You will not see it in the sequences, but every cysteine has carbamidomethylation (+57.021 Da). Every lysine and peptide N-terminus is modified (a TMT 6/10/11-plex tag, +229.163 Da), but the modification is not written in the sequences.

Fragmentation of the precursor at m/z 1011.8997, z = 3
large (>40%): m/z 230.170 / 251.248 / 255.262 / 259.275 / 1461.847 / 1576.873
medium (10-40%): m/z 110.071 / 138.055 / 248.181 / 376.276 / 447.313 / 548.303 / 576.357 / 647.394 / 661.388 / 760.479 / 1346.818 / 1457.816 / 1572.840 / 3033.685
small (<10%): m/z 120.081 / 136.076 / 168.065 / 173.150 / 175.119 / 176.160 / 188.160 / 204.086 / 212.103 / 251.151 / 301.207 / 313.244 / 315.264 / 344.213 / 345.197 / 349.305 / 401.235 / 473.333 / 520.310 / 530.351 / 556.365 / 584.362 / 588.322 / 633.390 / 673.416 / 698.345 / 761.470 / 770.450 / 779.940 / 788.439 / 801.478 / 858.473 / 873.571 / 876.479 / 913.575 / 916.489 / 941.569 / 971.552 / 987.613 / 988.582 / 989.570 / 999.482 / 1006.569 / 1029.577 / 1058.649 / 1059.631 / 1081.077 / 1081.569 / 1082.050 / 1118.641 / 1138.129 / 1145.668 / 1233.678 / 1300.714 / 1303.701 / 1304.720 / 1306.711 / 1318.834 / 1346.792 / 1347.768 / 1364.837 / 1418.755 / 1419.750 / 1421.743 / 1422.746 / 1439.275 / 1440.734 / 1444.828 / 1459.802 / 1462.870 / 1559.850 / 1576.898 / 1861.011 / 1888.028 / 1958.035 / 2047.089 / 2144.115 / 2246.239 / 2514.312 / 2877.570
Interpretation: NGFIQSLKDDPSQSANLLAEAK
Chance of being right: 99%
Other contenders: -
PTMs: only the fixed ones; Error: +0.7 ppm; Share of listed intensity explained: 50%; Cleavages seen: 18 of 21; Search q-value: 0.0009; Source protein: Immunoglobulin G-binding protein A (spa, P38507)
Annotated peaks:
m/z 1576.873: b10
m/z 1461.847: b9
m/z 230.170: cleaved tag
m/z 3033.685: prec
m/z 1457.816: y12
m/z 647.394: y4
m/z 1346.818: b8
m/z 447.313: y2
m/z 376.276: y1
m/z 548.303: b3
m/z 760.479: y5
m/z 1572.840: y13
m/z 661.388: b4
m/z 576.357: y3
m/z 876.479: b6
m/z 1559.850: b10-17
m/z 520.310: a3
m/z 1081.569: b16^2 isotope
m/z 989.570: b7
m/z 1145.668: y9
m/z 120.081: F immonium
m/z 344.213: b1
m/z 401.235: b2
m/z 633.390: a4
m/z 987.613: y7
m/z 1444.828: b9-17
m/z 2047.089: b15
m/z 1318.834: a8
m/z 1081.077: b16^2
m/z 1058.649: y8
m/z 588.322: int(KDD)
m/z 971.552: b7-18
m/z 1958.035: b14-18
m/z 858.473: b6-18
m/z 2144.115: b16-17
m/z 779.940: b10-18^2

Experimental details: Taxon: Mus musculus. Conditions of this sample: material: small intestinal organoids. The protease here was trypsin. The mass spectrometer used for acquisition was Orbitrap Exploris 480.